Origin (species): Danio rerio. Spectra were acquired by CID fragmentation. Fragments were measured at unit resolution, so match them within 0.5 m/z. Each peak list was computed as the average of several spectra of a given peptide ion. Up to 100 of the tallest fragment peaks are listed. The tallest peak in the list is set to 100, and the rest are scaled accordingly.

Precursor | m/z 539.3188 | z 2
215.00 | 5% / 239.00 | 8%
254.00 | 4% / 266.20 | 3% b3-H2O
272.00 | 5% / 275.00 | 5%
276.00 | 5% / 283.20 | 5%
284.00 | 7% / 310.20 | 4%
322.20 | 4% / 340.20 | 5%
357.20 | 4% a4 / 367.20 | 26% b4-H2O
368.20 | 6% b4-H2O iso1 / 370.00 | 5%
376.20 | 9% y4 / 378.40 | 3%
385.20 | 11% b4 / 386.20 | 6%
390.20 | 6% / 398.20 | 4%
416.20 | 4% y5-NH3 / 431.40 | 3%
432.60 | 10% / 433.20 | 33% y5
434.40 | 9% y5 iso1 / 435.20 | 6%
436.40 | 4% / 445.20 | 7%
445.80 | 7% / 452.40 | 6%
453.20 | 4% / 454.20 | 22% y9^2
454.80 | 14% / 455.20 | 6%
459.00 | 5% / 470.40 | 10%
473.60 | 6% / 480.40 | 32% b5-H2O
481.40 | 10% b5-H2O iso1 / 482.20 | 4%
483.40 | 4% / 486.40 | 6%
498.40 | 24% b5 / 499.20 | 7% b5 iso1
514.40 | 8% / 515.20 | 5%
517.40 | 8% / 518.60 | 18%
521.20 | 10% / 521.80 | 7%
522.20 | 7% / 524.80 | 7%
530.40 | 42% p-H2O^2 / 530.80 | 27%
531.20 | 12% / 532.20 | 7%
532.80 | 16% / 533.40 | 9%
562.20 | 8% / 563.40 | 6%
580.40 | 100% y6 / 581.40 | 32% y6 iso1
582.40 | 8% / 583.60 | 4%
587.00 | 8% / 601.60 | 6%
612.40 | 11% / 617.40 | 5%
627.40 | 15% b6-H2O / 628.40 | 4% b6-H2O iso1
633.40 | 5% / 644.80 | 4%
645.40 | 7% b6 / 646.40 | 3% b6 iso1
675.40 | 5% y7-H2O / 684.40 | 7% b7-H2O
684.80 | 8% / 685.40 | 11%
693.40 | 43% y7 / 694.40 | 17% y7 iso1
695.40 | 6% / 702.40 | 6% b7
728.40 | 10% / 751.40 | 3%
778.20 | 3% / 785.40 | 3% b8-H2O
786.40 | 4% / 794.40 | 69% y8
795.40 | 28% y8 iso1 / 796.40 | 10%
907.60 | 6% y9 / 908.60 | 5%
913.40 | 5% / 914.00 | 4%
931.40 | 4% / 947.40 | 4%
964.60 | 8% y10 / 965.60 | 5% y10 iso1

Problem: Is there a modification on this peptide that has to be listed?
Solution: No.

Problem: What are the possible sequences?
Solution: LGITIFGTGAK
Posterior probability: 99%

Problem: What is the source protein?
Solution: Acetoacetyl-CoA synthetase (aacs, A3QK15), residues 374 to 384.

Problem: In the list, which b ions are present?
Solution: b4, b5, b6 and b7.